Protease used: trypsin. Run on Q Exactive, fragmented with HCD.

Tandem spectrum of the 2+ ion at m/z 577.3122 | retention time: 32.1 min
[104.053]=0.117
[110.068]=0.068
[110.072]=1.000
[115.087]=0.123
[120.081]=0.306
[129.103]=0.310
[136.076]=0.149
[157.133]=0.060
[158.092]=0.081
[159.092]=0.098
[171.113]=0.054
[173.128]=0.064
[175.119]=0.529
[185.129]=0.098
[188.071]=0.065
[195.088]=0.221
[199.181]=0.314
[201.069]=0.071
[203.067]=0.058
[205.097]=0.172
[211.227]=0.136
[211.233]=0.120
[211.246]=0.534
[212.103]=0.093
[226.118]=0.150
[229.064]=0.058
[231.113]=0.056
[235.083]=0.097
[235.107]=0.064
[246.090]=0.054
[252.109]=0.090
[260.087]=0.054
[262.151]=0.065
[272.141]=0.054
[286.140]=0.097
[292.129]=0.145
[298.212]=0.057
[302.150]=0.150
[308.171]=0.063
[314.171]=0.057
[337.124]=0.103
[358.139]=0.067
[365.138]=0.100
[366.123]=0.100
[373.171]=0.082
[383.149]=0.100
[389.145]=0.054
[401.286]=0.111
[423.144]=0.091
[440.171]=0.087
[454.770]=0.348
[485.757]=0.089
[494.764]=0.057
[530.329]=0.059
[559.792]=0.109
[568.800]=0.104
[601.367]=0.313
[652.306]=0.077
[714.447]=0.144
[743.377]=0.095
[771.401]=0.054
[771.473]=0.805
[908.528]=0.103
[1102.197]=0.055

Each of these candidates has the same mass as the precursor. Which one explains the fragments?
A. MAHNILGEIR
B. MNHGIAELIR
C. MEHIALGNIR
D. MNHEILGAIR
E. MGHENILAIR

B (MNHGIAELIR).

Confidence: 99%
Peak annotations: imm(M) at 104.053; imm(H) at 110.072; int. IA-CO at 157.133; y(1)-NH3 at 158.092; int. GI at 171.113; y(1) at 175.119; int. IA at 185.129; int. HG at 195.088; b(2)-NH3 at 229.064; b(2) at 246.090; int. NH at 252.109; int. HGI at 308.171; int. IAE at 314.171; b(3)-H2O at 365.138; b(3)-NH3 at 366.123; b(3) at 383.149; y(3) at 401.286; b(4)-NH3 at 423.144; b(4) at 440.171; y(8)^2+ at 454.770; y(4) at 530.329; p-NH3^2+ at 568.800; y(5) at 601.367; y(6) at 714.447; y(7) at 771.473; y(8) at 908.528